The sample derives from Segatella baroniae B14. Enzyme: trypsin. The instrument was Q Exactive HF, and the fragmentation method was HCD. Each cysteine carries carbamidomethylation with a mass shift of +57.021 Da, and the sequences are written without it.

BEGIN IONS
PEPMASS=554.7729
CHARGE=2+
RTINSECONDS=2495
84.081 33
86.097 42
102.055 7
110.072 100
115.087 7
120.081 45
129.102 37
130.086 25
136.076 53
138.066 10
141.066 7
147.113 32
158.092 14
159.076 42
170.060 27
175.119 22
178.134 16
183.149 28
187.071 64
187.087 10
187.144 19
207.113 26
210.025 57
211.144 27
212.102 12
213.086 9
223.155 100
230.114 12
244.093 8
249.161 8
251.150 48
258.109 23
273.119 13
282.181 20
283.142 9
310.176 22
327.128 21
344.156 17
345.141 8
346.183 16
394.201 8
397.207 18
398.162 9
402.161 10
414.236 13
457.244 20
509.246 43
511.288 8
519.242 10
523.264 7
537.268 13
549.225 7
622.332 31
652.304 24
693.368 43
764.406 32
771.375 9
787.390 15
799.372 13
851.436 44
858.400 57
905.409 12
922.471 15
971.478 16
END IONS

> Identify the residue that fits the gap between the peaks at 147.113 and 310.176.
The residue mass of tyrosine (Y) is 163.063, which matches the gap of 163.063.

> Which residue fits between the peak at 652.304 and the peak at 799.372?
They sit 147.068 apart, and that matches phenylalanine (F) (residue mass 147.068).

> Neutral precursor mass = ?
1107.531 Da, found by subtracting 1.00728 from the m/z and multiplying the difference by 2.

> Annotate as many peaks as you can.
110.072 -> imm(H), 223.155 -> a2, 858.400 -> y7, 136.076 -> imm(Y), 251.150 -> b2, 120.081 -> imm(F), 86.097 -> imm(L/I), 129.102 -> y1-H2O, 84.081 -> imm(K-NH3), 147.113 -> y1, 130.086 -> y1-NH3, 652.304 -> b6, 310.176 -> y2, 457.244 -> y3, 971.478 -> y8, 273.119 -> internal SAN, 799.372 -> b7, 402.161 -> internal SANE, 771.375 -> a7, 523.264 -> b5, 102.055 -> imm(E)

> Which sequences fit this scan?
* HISANEFYK (secure)
Probable co-eluting peptide: DAASAALYGNR (2+, m/z 554.77): 175.119 -> y1, 187.071 -> b2, 258.109 -> b3, 345.141 -> b4, 346.183 -> y3, 509.246 -> y4, 622.332 -> y5, 693.368 -> y6, 764.406 -> y7, 851.436 -> y8, 922.471 -> y9